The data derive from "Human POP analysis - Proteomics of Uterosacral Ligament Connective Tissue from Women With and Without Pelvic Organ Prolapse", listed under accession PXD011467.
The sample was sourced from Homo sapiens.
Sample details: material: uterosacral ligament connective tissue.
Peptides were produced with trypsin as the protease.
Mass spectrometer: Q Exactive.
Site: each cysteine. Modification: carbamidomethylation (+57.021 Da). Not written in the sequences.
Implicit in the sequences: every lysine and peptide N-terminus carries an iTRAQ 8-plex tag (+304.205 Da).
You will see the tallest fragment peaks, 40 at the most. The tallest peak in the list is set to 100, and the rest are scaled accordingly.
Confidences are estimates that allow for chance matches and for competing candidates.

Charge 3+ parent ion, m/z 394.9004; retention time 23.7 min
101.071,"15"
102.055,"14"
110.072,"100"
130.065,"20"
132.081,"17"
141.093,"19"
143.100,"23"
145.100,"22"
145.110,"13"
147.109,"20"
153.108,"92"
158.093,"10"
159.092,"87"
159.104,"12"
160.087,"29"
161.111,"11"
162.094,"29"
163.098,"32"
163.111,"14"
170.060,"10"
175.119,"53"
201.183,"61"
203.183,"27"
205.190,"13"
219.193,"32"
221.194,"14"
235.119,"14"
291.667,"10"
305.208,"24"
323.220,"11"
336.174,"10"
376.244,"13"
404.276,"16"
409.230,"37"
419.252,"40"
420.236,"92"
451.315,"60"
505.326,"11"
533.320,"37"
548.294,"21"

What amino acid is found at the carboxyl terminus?
Arginine, symbol R.

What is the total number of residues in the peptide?
The peptide has 7 residues.

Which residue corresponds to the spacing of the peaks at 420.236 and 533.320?
It works out to 113.084, which fits leucine or isoleucine (L/I) (residue mass 113.084).

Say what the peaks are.
175.119 = y1 +R | 409.230 = y3 +PH | 420.236 = b1 +D | 533.320 = b2 +L | 158.093 = y1-NH3 | 505.326 = a2 | 101.071 = immonium Q | 110.072 = immonium H

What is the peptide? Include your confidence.
DLLQPHR, 90%

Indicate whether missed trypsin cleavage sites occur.
Count: 0.

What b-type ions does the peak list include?
b1 and b2.